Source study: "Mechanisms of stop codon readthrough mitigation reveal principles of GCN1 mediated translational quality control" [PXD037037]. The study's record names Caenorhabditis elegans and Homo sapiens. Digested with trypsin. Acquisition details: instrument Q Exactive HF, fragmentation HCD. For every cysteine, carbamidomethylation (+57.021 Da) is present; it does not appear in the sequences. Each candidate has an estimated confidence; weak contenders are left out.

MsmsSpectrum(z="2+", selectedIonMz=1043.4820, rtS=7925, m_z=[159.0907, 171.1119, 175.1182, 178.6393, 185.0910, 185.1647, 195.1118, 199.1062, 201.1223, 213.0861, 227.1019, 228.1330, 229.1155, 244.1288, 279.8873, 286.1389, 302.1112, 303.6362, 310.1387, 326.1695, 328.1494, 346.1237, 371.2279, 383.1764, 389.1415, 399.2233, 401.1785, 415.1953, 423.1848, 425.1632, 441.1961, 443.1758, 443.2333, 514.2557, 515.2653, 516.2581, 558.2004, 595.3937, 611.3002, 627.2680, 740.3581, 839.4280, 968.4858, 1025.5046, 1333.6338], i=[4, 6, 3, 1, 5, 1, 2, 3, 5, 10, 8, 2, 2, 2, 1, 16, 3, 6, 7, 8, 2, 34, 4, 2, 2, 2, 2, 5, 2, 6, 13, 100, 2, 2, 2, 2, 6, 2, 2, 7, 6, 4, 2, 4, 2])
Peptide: GLDIPEVDWIVQYDPPDD - 90%
PTMs: none; Calculated mass: 2084.9579 Da; Precursor error: -4.0 ppm; Share of listed intensity explained: 85%; Backbone bonds with an ion: 7 of 17; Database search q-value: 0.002; Termini: one end was not made by the enzyme; Order not shown by the fragments: G1-L2, P5-W9, I10-Y13, P16-D18
Annotated peaks:
159.0907  immonium W
171.1119  b2
185.0910  int. DP-CO
195.1118  int. PP
199.1062  int. PE-CO
201.1223  int. LD-CO
213.0861  int. DP
227.1019  int. PE
228.1330  int. VQ
229.1155  int. LD
286.1389  b3
302.1112  int. DW
310.1387  int. DPP
326.1695  int. DIP
346.1237  y3
371.2279  a4
399.2233  b4
401.1785  int. VDW
415.1953  int. DWI
425.1632  y4-H2O
441.1961  int. PEVD
443.1758  y4
558.2004  y5
740.3581  int. PEVDWI
1025.5046  b9